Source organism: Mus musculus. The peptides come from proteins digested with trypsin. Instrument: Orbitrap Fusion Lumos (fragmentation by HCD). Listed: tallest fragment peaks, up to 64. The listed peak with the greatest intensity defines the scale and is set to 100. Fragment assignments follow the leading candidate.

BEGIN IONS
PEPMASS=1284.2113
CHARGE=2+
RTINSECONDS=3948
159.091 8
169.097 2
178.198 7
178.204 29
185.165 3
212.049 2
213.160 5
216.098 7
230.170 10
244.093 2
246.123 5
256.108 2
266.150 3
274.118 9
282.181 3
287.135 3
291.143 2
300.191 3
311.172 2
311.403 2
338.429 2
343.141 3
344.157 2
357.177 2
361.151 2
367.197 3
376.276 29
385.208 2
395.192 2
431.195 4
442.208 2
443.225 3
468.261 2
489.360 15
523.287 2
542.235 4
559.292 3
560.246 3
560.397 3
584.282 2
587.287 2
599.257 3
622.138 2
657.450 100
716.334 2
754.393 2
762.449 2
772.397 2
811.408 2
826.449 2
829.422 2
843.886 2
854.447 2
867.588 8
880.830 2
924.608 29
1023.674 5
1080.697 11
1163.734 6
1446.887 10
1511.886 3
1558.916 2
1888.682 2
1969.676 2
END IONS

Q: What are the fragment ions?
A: 159.091 immonium W; 169.097 int PA; 185.165 a2; 213.160 b2; 216.098 int SQ; 230.170 whole tag; 246.123 int SW-CO; 256.108 int SW-H2O; 274.118 int SW; 282.181 b3-H2O; 287.135 int SQA; 300.191 b3; 311.172 int GVGP; 343.141 int SWS-H2O; 344.157 int SQAG; 357.177 int AGVE; 361.151 int SWS; 376.276 y1; 431.195 int PSVM(+15.99); 468.261 b4-H2O; 489.360 y2; 560.397 y3; 587.287 int PSVM(+15.99)GV; 657.450 y4; 754.393 b7-H2O; 772.397 b7; 811.408 b8-H2O; 829.422 b8; 867.588 y6; 924.608 y7; 1023.674 y8; 1080.697 y9; 1163.734 y10-CH4SO; 1446.887 y13-CH4SO

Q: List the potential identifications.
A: IVSWSQAGVEPSVM(+15.99)GVGPIPAIK(+229.16) [0.98]

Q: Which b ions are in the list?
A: b2, b3, b7 and b8.

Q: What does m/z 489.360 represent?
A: m/z 489.360 represents y2, namely the last 2 residues (IK), charge 1+.

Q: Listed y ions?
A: y1, y2, y3, y4, y6, y7, y8 and y9.